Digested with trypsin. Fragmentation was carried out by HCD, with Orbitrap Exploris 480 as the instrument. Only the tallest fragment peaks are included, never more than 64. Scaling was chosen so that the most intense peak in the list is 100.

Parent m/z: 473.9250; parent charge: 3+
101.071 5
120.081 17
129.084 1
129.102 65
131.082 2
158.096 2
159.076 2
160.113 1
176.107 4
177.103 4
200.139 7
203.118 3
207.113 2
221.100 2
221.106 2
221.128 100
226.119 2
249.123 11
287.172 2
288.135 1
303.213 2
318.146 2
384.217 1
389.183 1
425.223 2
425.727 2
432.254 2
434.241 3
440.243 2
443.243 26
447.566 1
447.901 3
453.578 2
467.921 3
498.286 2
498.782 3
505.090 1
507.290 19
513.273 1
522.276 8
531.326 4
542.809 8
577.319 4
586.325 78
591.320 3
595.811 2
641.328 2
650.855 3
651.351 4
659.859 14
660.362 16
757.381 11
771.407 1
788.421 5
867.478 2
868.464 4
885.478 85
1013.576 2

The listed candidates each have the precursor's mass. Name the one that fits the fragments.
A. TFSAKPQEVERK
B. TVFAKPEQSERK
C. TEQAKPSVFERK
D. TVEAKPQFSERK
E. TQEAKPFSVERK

(A)

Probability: 0.99
Interpreted peaks: 221.128 a2, 885.478 y7, 586.325 y10(2+), 129.102 y1-H2O, 443.243 y7(2+), 507.290 y8(2+), 120.081 Imm-F, 660.362 y5, 659.859 y11(2+), 249.123 b2, 542.809 y9(2+), 200.139 internal-AK, 101.071 Imm-Q, 788.421 y6, 651.351 y11-NH3(2+), 531.326 y4, 577.319 y10-H2O(2+), 650.855 y11-H2O(2+), 467.921 precursor-H2O(3+), 498.782 y8-NH3(2+), 434.241 y7-H2O(2+), 303.213 y2, 440.243 y11(3+), 432.254 y3, 131.082 internal-SA-CO, 287.172 internal-SAK, 498.286 y8-H2O(2+), 1013.576 y8, 226.119 internal-PQ, 318.146 b3-H2O, 159.076 internal-SA, 771.407 y6-NH3, 389.183 b4-H2O